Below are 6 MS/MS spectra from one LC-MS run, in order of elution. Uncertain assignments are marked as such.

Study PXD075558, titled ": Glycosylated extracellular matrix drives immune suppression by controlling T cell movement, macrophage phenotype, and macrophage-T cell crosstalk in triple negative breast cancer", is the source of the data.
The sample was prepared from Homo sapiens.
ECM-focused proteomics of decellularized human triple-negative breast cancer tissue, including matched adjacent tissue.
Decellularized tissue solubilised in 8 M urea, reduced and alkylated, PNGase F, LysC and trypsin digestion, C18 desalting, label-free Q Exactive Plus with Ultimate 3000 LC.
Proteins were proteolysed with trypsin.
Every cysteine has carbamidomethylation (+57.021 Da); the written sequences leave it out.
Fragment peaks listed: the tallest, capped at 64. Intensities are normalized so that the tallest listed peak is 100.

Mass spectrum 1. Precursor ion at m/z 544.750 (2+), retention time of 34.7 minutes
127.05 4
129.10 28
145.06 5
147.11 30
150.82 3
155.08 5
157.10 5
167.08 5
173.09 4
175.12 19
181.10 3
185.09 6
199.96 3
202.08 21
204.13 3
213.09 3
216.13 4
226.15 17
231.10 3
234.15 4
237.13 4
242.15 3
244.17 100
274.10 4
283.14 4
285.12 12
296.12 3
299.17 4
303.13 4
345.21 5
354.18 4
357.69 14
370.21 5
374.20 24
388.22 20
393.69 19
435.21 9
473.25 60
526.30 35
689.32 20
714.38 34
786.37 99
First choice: NSTPSEPGSGR (0.70) or another sequence or form (0.30)
Identified fragments:
127.05 4 int(GS-H2O)
129.10 28 n/a
145.06 5 int(GS)
147.11 30 n/a
150.82 3 n/a
155.08 5 int(PG)
157.10 5 int(PS-CO)
167.08 5 int(PS-H2O)
173.09 4 n/a
175.12 19 y(1)+
181.10 3 n/a
185.09 6 int(PS)
199.96 3 n/a
202.08 21 b(2)+
204.13 3 n/a
213.09 3 n/a
216.13 4 n/a
226.15 17 n/a
231.10 3 n/a
234.15 4 n/a
237.13 4 y(5)++
242.15 3 n/a
244.17 100 n/a
274.10 4 n/a
283.14 4 n/a
285.12 12 b(3)-H2O+
296.12 3 n/a
299.17 4 n/a
303.13 4 b(3)+
345.21 5 n/a
354.18 4 n/a
357.69 14 n/a
370.21 5 n/a
374.20 24 n/a
388.22 20 n/a
393.69 19 y(8)++
435.21 9 y(9)-H2O++
473.25 60 y(5)+
526.30 35 n/a
689.32 20 y(7)+
714.38 34 n/a
786.37 99 y(8)+

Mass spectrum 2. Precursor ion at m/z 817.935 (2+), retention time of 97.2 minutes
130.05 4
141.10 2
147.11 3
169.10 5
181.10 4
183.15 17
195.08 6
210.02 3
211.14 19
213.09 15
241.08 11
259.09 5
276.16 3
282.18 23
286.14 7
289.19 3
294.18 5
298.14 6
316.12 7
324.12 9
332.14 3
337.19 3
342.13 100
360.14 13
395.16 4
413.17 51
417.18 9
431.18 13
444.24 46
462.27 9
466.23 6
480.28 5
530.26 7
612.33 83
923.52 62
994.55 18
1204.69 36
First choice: [+42.0106]-SETAPLAPTIPAPAEK (0.99)
Modifications: acetylation on the N-terminus
Molecular formula: C73H119N17O25
Cleavages seen: 10 of 15
Taxon: Homo sapiens
Residues the ladder does not order: P5-L6, P8-I10, P11-A12, P13-A14
Identified fragments:
130.05 4 b(1)+
141.10 2 int(AP-CO)
147.11 3 y(1)+
169.10 5 int(AP)
181.10 4 n/a
183.15 17 int(PL-CO)
195.08 6 n/a
210.02 3 n/a
211.14 19 int(PL)
213.09 15 n/a
241.08 11 b(2)-H2O+
259.09 5 b(2)+
276.16 3 y(2)+
282.18 23 int(APL)
286.14 7 n/a
289.19 3 n/a
294.18 5 n/a
298.14 6 int(PAE)
316.12 7 n/a
324.12 9 n/a
332.14 3 a(3)+
337.19 3 int(PAPA)
342.13 100 b(3)-H2O+
360.14 13 b(3)+
395.16 4 n/a
413.17 51 b(4)-H2O+
417.18 9 n/a
431.18 13 b(4)+
444.24 46 y(4)+
462.27 9 n/a
466.23 6 int(PAPAE)
480.28 5 int(PLAPT)
530.26 7 n/a
612.33 83 y(6)+
923.52 62 y(9)+
994.55 18 y(10)+
1204.69 36 y(12)+

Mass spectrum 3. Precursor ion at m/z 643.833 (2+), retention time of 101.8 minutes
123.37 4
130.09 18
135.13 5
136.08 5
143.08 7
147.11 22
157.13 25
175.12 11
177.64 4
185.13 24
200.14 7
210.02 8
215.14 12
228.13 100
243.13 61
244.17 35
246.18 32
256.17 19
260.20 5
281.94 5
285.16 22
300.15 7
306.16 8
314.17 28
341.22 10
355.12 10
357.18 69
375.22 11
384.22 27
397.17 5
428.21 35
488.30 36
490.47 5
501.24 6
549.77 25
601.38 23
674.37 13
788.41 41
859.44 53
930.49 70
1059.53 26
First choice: NLEALVEDIDR (0.90)
Modifications: none
Molecular formula: C54H91N15O21
Cleavages seen: 4 of 10
Taxon: Homo sapiens
Residues the ladder does not order: N1-L2, L5-D10
Identified fragments:
123.37 4 n/a
130.09 18 n/a
135.13 5 n/a
136.08 5 n/a
143.08 7 n/a
147.11 22 n/a
157.13 25 n/a
175.12 11 y(1)+
177.64 4 n/a
185.13 24 n/a
200.14 7 a(2)+
210.02 8 n/a
215.14 12 n/a
228.13 100 b(2)+
243.13 61 n/a
244.17 35 n/a
246.18 32 n/a
256.17 19 n/a
260.20 5 n/a
281.94 5 n/a
285.16 22 n/a
300.15 7 n/a
306.16 8 n/a
314.17 28 int(LEA)
341.22 10 n/a
355.12 10 n/a
357.18 69 b(3)+
375.22 11 n/a
384.22 27 n/a
397.17 5 n/a
428.21 35 b(4)+
488.30 36 n/a
490.47 5 n/a
501.24 6 n/a
549.77 25 n/a
601.38 23 n/a
674.37 13 n/a
788.41 41 n/a
859.44 53 y(7)+
930.49 70 y(8)+
1059.53 26 y(9)+

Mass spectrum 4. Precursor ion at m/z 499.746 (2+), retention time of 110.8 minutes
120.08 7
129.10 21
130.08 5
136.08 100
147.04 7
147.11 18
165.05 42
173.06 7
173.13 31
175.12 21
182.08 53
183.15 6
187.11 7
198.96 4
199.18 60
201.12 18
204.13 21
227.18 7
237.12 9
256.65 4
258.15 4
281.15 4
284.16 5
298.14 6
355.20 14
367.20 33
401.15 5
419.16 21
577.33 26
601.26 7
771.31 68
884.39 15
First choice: not identified

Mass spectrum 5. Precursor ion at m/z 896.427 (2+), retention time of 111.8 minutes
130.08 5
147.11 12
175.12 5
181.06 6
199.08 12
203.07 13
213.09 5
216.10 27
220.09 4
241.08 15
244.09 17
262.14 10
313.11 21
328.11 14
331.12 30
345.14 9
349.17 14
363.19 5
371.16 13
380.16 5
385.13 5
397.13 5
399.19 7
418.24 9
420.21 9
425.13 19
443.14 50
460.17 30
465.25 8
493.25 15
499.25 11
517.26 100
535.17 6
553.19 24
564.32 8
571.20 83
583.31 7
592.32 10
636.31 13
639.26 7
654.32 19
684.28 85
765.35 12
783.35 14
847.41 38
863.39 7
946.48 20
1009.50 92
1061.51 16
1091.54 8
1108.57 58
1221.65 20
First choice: [-17.0265]-QESDQLVLNQHPASDK (0.99)
Modifications: cyclisation to pyroglutamate on the N-terminus
Molecular formula: C75H118N22O29
Cleavages seen: 12 of 15
Taxon: Homo sapiens
Residues the ladder does not order: Q1-E2, L8-Q10
Identified fragments:
130.08 5 y(1)-NH3+
147.11 12 y(1)+
175.12 5 n/a
181.06 6 n/a
199.08 12 n/a
203.07 13 int(SD)
213.09 5 a(2)+
216.10 27 int(DQ-CO)
220.09 4 n/a
241.08 15 b(2)+
244.09 17 int(DQ)
262.14 10 y(2)+
313.11 21 int(SDQ-H2O)
328.11 14 b(3)+
331.12 30 int(SDQ)
345.14 9 n/a
349.17 14 y(3)+
363.19 5 n/a
371.16 13 int(PASD)
380.16 5 int(NQH)
385.13 5 n/a
397.13 5 n/a
399.19 7 n/a
418.24 9 n/a
420.21 9 y(4)+
425.13 19 b(4)-H2O+
443.14 50 b(4)+
460.17 30 int(ESDQ)
465.25 8 n/a
493.25 15 int(LNQH)
499.25 11 y(5)-H2O+
517.26 100 y(5)+
535.17 6 n/a
553.19 24 b(5)-H2O+
564.32 8 n/a
571.20 83 b(5)+
583.31 7 n/a
592.32 10 n/a
636.31 13 y(6)-H2O+
639.26 7 n/a
654.32 19 y(6)+
684.28 85 b(6)+
765.35 12 n/a
783.35 14 b(7)+
847.41 38 n/a
863.39 7 n/a
946.48 20 n/a
1009.50 92 y(9)+
1061.51 16 n/a
1091.54 8 y(10)-NH3+
1108.57 58 y(10)+
1221.65 20 y(11)+

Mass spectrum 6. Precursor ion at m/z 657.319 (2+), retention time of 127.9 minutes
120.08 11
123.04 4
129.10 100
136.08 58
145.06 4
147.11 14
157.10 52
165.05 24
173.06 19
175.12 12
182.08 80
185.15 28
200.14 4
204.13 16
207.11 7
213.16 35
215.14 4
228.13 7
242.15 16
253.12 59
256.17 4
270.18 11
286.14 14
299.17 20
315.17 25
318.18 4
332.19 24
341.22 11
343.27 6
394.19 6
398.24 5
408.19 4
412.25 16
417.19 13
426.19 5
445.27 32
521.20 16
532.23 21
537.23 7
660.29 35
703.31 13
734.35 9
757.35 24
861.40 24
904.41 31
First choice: no confident match